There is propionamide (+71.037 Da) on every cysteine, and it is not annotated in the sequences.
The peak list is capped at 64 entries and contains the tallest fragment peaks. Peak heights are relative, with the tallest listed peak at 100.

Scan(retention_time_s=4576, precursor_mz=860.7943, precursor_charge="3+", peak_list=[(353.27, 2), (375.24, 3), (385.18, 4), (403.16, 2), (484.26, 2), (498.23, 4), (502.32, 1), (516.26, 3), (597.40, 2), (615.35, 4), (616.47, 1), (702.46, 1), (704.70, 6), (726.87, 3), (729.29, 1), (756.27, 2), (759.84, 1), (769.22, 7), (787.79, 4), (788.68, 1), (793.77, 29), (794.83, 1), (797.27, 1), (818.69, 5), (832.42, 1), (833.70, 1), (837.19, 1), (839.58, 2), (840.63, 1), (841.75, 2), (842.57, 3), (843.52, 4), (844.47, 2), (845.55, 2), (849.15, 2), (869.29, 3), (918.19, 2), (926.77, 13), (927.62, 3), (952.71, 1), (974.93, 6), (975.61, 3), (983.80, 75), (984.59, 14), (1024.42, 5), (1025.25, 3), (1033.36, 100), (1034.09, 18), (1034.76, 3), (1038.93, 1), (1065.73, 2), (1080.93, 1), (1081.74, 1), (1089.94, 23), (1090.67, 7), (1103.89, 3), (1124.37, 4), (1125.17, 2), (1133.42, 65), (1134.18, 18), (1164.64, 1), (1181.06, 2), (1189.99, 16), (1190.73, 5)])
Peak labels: 375.24 = y3, 839.58 = y7, 704.70 = y13++, 769.22 = y14++, 818.69 = y15++, 869.29 = y16++, 926.77 = y17++, 983.80 = y18++, 1033.36 = y19++, 1089.94 = y20++, 1133.42 = y21++, 1189.99 = y22++, 793.77 = y22+++, 516.26 = b5, 615.35 = b6, 385.18 = b4-H2O, 498.23 = b5-H2O, 597.40 = b6-H2O, 616.47 = b6 13C, 840.63 = y7 13C
Shortlist: {"AMISLVNDTVEGADVLLHLVDVTR": "99%"}
Modifications: none; Molecular formula: C112H190N30O37S; Monoisotopic mass: 2579.3629 Da; Precursor mass error: -0.7 ppm; Intensity explained: 72%; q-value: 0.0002; Order not shown by the fragments: A1-M2, G12-L17, H18-D21, V22-R24

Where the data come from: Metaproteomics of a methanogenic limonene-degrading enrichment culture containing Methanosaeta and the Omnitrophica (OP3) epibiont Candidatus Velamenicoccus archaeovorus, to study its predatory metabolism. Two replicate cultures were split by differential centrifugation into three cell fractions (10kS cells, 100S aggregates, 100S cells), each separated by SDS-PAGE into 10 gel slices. Recorded for this sample: run type: fraction series; organism: Methanosaeta and Candidatus Velamenicoccus archaeovorus (enrichment culture); material: cells; medium: methanogenic medium with limonene as carbon source; extract: 10 000 S pellet (10kS cells); fraction: gel slice 02. Protease: trypsin. These are CID spectra acquired on LTQ Orbitrap Velos. Fragment m/z values are accurate only to about 0.5.